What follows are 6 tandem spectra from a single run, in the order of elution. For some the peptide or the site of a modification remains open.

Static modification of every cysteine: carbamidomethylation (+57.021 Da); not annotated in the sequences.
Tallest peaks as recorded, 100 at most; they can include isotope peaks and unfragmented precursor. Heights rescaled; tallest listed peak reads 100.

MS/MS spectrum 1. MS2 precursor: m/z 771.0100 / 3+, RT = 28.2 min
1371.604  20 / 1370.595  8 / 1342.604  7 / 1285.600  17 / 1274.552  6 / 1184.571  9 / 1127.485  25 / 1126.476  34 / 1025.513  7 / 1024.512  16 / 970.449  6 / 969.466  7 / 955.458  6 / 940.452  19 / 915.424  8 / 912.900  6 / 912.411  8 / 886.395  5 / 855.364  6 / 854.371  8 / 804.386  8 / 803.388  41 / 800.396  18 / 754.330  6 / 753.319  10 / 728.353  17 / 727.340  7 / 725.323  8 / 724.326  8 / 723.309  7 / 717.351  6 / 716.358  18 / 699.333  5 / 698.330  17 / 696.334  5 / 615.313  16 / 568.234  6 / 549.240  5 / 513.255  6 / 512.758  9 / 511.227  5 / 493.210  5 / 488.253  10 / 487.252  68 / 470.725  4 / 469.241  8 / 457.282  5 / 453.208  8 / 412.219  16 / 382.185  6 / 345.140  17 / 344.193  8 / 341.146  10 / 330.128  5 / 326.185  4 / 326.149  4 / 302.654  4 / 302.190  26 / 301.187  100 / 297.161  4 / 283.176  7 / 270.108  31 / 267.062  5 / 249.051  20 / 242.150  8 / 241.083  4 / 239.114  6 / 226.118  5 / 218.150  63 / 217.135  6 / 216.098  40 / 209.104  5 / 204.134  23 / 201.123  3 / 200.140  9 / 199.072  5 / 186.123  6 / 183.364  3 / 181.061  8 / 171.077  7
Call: SQEEAAHTSGQPFHSTGAPGDAK picked at isotope +1, probable
Explained intensity: 52%
Bonds covered: 11 of 22
From protein: Sickle tail protein homolog (KIAA1217, Q5T5P2)
Assignments:
ion	m/z
b(2)-NH3	199.072
y(2)-H2O	200.140
y(2)-NH3	201.123
int. AH	209.104
b(2)	216.098
y(2)	218.150
int. QP	226.118
int. HT	239.114
int. PGD	270.108
int. HTS	326.149
int. EEA	330.128
int. APGD	341.146
b(3)	345.140
int. PFH	382.185
y(5)-H2O	469.241
y(10)++	470.725
y(5)	487.252
y(5) 13C	488.253
y(7)	615.313
y(8)	716.358
a(7)	725.323
b(7)	753.319
y(9)	803.388
y(9) 13C	804.386
b(8)	854.371
b(18)++	912.411
y(10)	940.452
b(11)	1126.476
b(11) 13C	1127.485
y(12)	1184.571
a(13)	1342.604
b(13)	1370.595
b(13) 13C	1371.604

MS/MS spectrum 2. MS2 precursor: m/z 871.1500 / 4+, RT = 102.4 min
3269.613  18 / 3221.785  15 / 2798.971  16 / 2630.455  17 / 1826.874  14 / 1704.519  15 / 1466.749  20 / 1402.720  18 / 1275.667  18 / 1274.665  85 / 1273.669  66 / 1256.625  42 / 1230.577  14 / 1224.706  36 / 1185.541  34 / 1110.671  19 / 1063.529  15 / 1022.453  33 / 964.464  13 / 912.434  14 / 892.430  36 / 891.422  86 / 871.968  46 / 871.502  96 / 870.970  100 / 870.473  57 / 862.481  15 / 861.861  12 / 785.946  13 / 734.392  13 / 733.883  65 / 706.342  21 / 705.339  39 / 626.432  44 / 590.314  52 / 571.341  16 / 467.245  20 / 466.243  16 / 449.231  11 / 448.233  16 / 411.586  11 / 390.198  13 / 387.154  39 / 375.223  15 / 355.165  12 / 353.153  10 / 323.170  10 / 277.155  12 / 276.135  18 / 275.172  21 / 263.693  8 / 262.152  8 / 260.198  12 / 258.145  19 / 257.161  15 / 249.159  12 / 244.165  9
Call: GDVDVNMEDKKDEHKQQGELYMWDSIDQK picked at isotope +1, probable
Explained intensity: 27%
Bonds covered: 8 of 28
From protein: 1-phosphatidylinositol 4,5-bisphosphate phosphodiesterase gamma-2 (PLCG2, P16885)
Assignments:
ion	m/z
y(2)-H2O	257.161
y(2)-NH3	258.145
y(2)	275.172
b(4)	387.154
y(3)	390.198
y(5)	590.314
y(6)	705.339
y(6) 13C	706.342
y(7)	891.422
y(7) 13C	892.430
y(8)	1022.453
y(9)	1185.541

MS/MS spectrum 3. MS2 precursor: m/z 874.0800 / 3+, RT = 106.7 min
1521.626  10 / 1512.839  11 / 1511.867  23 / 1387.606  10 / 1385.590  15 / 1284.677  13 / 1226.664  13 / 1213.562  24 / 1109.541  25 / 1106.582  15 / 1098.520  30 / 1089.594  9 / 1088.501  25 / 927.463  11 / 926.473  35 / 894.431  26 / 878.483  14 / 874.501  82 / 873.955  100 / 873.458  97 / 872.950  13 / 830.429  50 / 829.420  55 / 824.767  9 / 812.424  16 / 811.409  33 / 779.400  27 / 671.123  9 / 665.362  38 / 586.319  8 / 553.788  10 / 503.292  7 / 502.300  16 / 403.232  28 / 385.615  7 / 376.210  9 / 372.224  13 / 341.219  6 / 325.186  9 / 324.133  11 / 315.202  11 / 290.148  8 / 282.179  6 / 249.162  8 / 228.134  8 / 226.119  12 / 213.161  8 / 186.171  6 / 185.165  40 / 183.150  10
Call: LVKDGEHVIDQ[Deamidated]GDDGDNFYVIDR, uncertain or LVKDGEHVIDQGDDGDNFYVIDR picked at isotope +1, uncertain
The 1 Da shift has two readings: isotope or deamidation.
From protein: cAMP-dependent protein kinase type II-beta regulatory subunit (PRKAR2B, P31323)
Assignments for the first candidate:
ion	m/z
a(2)	185.165
b(2)	213.161
y(2)	290.148
int. GEH	324.133
y(3)	403.232
y(4)	502.300
b(10)++	553.788
y(5)	665.362
b(7)	779.400
y(6)	812.424
b(8)	878.483
y(7)	926.473
y(9)	1098.520
b(10)	1106.582
y(10)	1213.562
y(12)	1385.590

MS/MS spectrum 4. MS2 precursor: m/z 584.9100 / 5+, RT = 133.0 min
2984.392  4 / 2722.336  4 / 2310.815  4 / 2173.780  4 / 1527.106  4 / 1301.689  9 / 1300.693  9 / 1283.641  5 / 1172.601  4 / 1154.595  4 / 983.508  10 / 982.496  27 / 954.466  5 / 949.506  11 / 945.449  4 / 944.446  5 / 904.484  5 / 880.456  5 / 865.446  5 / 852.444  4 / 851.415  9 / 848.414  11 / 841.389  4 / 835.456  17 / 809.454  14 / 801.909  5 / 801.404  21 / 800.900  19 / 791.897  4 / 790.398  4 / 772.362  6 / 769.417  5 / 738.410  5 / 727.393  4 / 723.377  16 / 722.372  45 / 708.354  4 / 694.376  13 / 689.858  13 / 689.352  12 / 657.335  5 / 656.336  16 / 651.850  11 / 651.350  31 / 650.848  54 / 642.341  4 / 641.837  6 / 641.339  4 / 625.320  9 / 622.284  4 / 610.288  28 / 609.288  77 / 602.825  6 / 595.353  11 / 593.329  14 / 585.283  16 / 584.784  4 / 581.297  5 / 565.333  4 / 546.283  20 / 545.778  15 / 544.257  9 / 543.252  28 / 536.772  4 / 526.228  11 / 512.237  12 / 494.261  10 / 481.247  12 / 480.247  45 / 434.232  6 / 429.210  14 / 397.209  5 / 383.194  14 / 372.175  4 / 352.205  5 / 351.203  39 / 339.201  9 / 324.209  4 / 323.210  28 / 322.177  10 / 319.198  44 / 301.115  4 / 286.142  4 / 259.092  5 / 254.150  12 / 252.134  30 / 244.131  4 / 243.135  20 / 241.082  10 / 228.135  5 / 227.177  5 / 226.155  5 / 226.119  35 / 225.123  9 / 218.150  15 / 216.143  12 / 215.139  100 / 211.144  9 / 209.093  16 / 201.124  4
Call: ELPPGVEELLNKGQDPLADRGEKDTAK picked at isotope +1, probable
Explained intensity: 66%
Bonds covered: 12 of 26
From protein: Major vault protein (MVP, Q14764)
Assignments:
ion	m/z
y(2)-NH3	201.124
a(2)	215.139
a(2) 13C	216.143
y(2)	218.150
b(2)-H2O	225.123
b(2)	243.135
int. PPG	252.134
int. PGV	254.150
int. GVE	286.142
int. GQD	301.115
y(3)	319.198
b(3)-H2O	322.177
int. PPGV	351.203
int. PPGV 13C	352.205
int. EEL	372.175
int. PGVE	383.194
int. DPLA	397.209
int. KGQD	429.210
int. PPGVE	480.247
int. PPGVE 13C	481.247
b(5)	494.261
int. PGVEE	512.237
y(10)-H2O++	536.772
y(10)++	545.778
y(10)++ 13C	546.283
a(6)	565.333
prec-NH3^5	581.297
b(6)	593.329
int. PPGVEE	609.288
int. PPGVEE 13C	610.288
int. PGVEEL	625.320
y(12)-H2O++	641.837
y(12)-H2O++ 13C	642.341
y(12)++	650.848
y(12)++ 13C	651.350
y(12)++ 13C2	651.850
a(7)	694.376
y(13)++	708.354
b(7)	722.372
b(7) 13C	723.377
y(15)-H2O++	791.897
y(15)++	800.900
b(15)-H2O++	801.404
b(15)-H2O++ 13C	801.909
b(8)	851.415
y(8)	904.484
y(12)	1300.693
y(12) 13C	1301.689

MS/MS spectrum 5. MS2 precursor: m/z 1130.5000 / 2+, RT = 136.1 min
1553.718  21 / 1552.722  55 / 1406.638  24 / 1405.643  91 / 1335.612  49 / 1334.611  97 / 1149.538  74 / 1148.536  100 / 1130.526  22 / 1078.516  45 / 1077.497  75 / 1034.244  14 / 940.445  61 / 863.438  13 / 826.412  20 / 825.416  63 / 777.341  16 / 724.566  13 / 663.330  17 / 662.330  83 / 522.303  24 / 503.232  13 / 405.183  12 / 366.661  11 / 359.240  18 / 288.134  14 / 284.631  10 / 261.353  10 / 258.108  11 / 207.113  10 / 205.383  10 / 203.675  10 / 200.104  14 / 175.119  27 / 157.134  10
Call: SFGSAQ[Deamidated]EFAWAHDSSEYAIR, probable or SFGSAQEFAWAHDSSEYAIR picked at isotope +1, outside chance
The 1 Da shift has two readings: isotope or deamidation.
Error: -0.6 ppm
Explained intensity: 70%
Bonds covered: 10 of 19
From protein: Coatomer subunit beta' (COPB2, P35606)
Assignments for the first candidate:
ion	m/z
y(1)	175.119
a(2)	207.113
y(3)	359.240
y(4)	522.303
y(7)	825.416
y(7) 13C	826.412
y(8)	940.445
y(9)	1077.497
y(10)	1148.536
y(10) 13C	1149.538
y(11)	1334.611
y(11) 13C	1335.612
y(12)	1405.643
y(12) 13C	1406.638
y(13)	1552.722
y(13) 13C	1553.718

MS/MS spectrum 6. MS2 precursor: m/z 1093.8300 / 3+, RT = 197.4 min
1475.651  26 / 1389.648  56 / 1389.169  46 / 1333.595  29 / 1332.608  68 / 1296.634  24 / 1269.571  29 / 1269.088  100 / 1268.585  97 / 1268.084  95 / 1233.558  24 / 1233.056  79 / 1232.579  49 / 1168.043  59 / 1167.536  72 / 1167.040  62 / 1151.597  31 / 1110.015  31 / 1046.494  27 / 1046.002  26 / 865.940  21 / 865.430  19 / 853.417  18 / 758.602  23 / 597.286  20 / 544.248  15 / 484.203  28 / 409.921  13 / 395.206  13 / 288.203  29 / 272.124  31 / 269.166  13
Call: ETVGDLEAMNEMNDELQENARETELELR picked at isotope +1, probable
Explained intensity: 63%
Bonds covered: 8 of 27
From protein: Dynactin subunit 1 (DCTN1, Q14203)
Assignments:
ion	m/z
int. VGD	272.124
y(2)	288.203
b(5)-H2O	484.203
b(6)-H2O	597.286
y(14)++	865.430
y(18)++	1110.015
y(19)++	1167.040
y(19)++ 13C	1167.536
y(19)++ 13C2	1168.043
y(20)++	1232.579
y(21)++	1268.084
y(21)++ 13C	1268.585
y(21)++ 13C2	1269.088
y(22)++	1332.608
y(23)++	1389.169

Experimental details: Species: Homo sapiens. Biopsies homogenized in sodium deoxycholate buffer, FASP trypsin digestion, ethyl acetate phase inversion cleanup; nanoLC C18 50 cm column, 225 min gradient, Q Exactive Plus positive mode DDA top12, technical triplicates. Conditions of this sample: material: colon mucosa biopsy (sigmoid); clinical group: healthy control; method: nanoLC C18, Q Exactive Plus, positive DDA, label-free. Peptides were produced with trypsin as the protease. Fragmentation was done with HCD.